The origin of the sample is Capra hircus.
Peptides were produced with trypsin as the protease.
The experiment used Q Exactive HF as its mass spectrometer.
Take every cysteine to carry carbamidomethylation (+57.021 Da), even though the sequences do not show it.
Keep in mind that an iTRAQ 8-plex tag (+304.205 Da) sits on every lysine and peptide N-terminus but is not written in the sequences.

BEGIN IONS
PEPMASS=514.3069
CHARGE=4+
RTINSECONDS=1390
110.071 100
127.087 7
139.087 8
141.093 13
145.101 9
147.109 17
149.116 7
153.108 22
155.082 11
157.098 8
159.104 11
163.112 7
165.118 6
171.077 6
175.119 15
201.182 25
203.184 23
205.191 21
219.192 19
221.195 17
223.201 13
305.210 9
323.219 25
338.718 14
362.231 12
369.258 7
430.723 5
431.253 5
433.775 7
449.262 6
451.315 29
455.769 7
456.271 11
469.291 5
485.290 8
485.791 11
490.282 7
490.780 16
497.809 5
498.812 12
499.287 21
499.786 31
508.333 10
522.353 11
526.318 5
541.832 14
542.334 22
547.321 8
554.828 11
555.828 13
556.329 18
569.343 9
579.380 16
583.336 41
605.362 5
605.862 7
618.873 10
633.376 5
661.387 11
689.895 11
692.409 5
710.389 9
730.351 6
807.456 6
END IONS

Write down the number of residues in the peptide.
14 residues.

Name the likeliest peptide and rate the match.
1. KEAGGGGVGGPGAK, 99%

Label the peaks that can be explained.
m/z 305.210: intact tag
m/z 338.718: y_4++
m/z 369.258: b_1++
m/z 433.775: b_2++
m/z 451.315: y_1
m/z 469.291: b_3++
m/z 497.809: b_4++
m/z 522.353: y_2
m/z 526.318: b_5++
m/z 554.828: b_6++
m/z 579.380: y_3
m/z 583.336: b_7++
m/z 661.387: b_9++
m/z 689.895: b_10++

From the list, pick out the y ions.
y1, y2, y3 and y4.